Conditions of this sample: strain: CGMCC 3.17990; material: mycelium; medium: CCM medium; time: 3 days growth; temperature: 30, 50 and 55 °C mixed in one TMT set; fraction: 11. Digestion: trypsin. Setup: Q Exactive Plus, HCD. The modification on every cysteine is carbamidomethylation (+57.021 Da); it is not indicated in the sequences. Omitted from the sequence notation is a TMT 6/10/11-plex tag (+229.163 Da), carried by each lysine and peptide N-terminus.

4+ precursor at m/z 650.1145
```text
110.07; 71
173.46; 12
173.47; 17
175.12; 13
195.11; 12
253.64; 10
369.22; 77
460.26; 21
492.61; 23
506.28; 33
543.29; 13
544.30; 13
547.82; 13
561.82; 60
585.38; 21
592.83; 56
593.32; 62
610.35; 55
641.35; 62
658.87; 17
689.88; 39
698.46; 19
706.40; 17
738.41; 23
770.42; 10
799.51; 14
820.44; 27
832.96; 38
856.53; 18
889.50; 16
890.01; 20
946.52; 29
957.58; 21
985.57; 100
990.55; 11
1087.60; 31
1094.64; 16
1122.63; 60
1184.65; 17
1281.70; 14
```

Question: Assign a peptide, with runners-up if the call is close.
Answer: LLELTGEHPPPPPGLNLSHPPR
Match probability: 99%

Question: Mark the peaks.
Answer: 110.07 = imm H | 175.12 = y(1) | 195.11 = internal PP | 253.64 = y(4)++ | 369.22 = y(3) | 460.26 = y(13)+++ | 492.61 = y(14)+++ | 506.28 = y(4) | 543.29 = internal PPPPPG | 544.30 = y(10)++ | 561.82 = b(8)++ | 585.38 = b(3) | 592.83 = y(11)++ | 593.32 = y(5) | 610.35 = b(9)++ | 641.35 = y(12)++ | 658.87 = b(10)++ | 689.88 = y(13)++ | 698.46 = b(4) | 706.40 = y(6) | 738.41 = y(14)++ | 799.51 = b(5) | 820.44 = y(7) | 832.96 = b(14)++ | 856.53 = b(6) | 889.50 = b(15)++ | 890.01 = b(15)++ isotope | 946.52 = b(16)++ | 957.58 = a(7) | 985.57 = b(7) | 990.55 = y(9) | 1087.60 = y(10) | 1094.64 = a(8) | 1122.63 = b(8) | 1184.65 = y(11) | 1281.70 = y(12)

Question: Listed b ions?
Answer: b3, b4, b5, b6, b7, b8, b9, b10, b14, b15 and b16.

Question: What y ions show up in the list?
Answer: y1, y3, y4, y5, y6, y7, y9, y10, y11, y12, y13 and y14.